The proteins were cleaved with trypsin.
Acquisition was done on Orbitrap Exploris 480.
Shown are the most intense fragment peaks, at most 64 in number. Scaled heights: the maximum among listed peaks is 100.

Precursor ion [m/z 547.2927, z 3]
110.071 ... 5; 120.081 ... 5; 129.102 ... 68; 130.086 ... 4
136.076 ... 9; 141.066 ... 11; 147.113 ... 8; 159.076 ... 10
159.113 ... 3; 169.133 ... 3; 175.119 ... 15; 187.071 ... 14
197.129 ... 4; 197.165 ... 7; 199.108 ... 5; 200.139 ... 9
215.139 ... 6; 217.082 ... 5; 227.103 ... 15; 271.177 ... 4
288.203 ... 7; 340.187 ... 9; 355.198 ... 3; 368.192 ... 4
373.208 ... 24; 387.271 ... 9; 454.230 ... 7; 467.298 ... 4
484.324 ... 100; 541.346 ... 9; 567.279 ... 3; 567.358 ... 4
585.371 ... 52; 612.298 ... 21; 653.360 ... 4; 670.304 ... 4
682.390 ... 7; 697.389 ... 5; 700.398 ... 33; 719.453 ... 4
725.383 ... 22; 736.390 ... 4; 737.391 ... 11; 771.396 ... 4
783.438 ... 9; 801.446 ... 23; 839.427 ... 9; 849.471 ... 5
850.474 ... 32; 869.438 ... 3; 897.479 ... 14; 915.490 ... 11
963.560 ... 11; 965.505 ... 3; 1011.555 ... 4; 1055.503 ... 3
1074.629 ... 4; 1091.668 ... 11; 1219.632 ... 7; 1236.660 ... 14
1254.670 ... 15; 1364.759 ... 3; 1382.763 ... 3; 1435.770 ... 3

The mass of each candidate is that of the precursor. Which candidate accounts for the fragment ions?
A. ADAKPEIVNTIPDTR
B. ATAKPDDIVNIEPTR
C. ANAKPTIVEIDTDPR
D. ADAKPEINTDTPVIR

Candidate D.

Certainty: 0.99
Fragment matches:
159.076 a2
169.133 PV-CO internal
175.119 y1
187.071 b2
197.129 PV internal
199.108 TP internal
200.139 AK internal
217.082 TD internal
227.103 PE internal
271.177 y2-NH3
288.203 y2
340.187 PEI internal
355.198 KPE internal
368.192 b4-H2O
387.271 y3
454.230 PEIN internal
467.298 y4-NH3
484.324 y4
567.358 y5-H2O
585.371 y5
612.298 b6
670.304 PEINTD internal
682.390 y6-H2O
697.389 a7
700.398 y6
725.383 b7
783.438 y7-H2O
801.446 y7
839.427 b8
897.479 y8-H2O
915.490 y8
1011.555 y9-NH3
1055.503 b10
1236.660 y11-H2O
1254.670 y11
1364.759 y12-H2O
1382.763 y12